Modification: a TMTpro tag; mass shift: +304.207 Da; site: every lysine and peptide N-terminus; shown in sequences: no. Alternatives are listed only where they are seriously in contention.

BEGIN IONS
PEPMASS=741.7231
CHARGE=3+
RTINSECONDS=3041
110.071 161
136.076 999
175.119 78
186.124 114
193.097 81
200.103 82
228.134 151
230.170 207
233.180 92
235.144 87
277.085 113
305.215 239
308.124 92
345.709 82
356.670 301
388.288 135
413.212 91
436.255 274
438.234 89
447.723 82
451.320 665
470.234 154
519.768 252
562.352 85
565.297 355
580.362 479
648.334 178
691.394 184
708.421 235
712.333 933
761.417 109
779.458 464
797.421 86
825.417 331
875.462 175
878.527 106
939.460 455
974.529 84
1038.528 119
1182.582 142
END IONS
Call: MEM[Oxidation]INVSGYVAQEK 0.99
Calculated mass: 2222.1572 Da
Mass error: -4.4 ppm
Matched intensity: 79%
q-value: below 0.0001
From protein: Lon protease homolog, mitochondrial (LONP1, P36776)
Measured neutral mass: 2222.147 Da
Matched peaks: 451.320 y1 | 580.362 y2 | 708.421 y3 | 779.458 y4 | 878.527 y5 | 436.255 b1 | 565.297 b2 | 712.333 b3 | 825.417 b4 | 939.460 b5 | 1038.528 b6 | 1182.582 b8 | 562.352 y2-18 | 691.394 y3-17 | 345.709 y3-18^2 | 648.334 b3-64 | 761.417 b4-64 | 875.462 b5-64 | 974.529 b6-64 | 797.421 a4 | 200.103 internal AQ | 228.134 internal IN | 277.085 internal EM[Oxidation] | 308.124 internal SGY | 136.076 immonium Y | 305.215 tag ion

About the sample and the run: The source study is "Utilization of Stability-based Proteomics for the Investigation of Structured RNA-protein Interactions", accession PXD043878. Taxon: Homo sapiens. LNCaP nuclear lysates treated with RNA ligands; SPROX, TPP or triple helix pulldown; iFASP digestion, TMT 16-plex labelling, offline C18 cleanup; LC-MS/MS on Orbitrap Exploris 480. The sample: strain: LNCaP; material: nuclear lysate. Cleavage enzyme: trypsin. Fragmentation: HCD; instrument: Orbitrap Exploris 480.